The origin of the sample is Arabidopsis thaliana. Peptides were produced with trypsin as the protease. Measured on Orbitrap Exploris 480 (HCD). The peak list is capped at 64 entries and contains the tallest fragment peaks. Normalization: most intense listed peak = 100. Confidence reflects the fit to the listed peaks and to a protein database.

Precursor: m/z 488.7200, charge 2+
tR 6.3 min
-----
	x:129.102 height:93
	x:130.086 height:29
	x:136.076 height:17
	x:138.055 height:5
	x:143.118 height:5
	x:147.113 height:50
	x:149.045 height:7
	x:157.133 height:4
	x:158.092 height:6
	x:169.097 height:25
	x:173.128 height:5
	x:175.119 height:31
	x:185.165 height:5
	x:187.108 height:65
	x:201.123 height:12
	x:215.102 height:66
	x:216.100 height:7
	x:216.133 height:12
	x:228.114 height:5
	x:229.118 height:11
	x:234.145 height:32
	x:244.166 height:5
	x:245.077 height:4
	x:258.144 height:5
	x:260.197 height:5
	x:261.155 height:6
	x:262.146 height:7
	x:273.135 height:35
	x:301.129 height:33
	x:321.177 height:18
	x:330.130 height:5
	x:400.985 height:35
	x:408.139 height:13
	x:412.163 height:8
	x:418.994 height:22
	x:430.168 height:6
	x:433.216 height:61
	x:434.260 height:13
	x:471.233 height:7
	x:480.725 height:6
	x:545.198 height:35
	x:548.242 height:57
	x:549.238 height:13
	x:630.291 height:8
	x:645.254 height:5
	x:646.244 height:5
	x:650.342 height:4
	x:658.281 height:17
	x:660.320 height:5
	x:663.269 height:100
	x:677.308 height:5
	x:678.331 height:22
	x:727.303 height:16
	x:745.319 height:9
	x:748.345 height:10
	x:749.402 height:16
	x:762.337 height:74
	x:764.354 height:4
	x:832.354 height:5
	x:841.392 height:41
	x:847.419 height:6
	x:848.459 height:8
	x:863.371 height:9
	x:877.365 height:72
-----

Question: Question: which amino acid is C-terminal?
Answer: Arginine, symbol R.

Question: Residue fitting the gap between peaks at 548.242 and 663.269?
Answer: The step is 115.027; aspartate (D) has residue mass 115.027 and matches it.

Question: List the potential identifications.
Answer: VDVDDGNSR (high)

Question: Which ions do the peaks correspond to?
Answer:
  158.09 y1-NH3
  175.12 y1
  187.11 a2
  215.10 b2
  330.13 internal-DVD
  433.22 y4
  548.24 y5
  645.25 y6-H2O
  646.24 y6-NH3
  663.27 y6
  762.34 y7
  877.37 y8